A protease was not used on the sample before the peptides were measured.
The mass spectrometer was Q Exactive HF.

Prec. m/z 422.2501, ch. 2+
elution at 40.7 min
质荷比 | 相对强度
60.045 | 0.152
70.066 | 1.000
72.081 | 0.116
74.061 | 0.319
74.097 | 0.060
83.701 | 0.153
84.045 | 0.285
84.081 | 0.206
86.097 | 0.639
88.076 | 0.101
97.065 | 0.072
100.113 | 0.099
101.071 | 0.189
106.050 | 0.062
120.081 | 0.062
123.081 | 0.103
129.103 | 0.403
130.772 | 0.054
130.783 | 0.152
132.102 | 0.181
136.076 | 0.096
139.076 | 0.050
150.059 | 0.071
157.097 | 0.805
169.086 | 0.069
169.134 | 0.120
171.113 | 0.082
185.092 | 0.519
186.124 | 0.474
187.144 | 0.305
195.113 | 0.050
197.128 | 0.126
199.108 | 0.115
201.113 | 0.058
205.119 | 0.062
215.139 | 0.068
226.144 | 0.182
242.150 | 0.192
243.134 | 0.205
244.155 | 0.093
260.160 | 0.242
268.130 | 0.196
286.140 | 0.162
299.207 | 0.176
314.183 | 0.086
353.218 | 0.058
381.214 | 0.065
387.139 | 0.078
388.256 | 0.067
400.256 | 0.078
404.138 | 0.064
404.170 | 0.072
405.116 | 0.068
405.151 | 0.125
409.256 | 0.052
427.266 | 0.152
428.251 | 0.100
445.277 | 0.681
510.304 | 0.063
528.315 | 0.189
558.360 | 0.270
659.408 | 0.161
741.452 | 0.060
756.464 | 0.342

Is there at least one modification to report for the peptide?
Nope.

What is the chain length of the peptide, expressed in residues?
Its length is 8 residues.

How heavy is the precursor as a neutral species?
The neutral mass is 842.486 Da, from (m/z − 1.00728) × 2.

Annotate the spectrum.
132.102 y1 +L, 260.160 y2 +Q, 388.256 y3 +K, 445.277 y4 +G, 558.360 y5 +I, 659.408 y6 +T, 756.464 y7 +P, 185.092 b2 +SP, 286.140 b3 +T, 242.150 y2-H2O, 243.134 y2-NH3, 427.266 y4-H2O, 428.251 y4-NH3, 268.130 b3-H2O, 381.214 b4-H2O, 60.045 a1, 157.097 a2, 171.113 IG internal, 186.124 GK internal, 187.144 TI-CO internal, 197.128 TI-H2O internal, 199.108 PT internal, 215.139 TI internal, 299.207 IGK internal, 314.183 GKQ internal, 400.256 TIGK internal, 70.066 immonium P, 74.061 immonium T, 84.045 immonium Q-NH3, 84.081 immonium K-NH3, 86.097 immonium L/I, 101.071 immonium Q

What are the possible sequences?
SPTIGKQL (very strong, 99%)

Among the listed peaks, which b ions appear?
b2 and b3.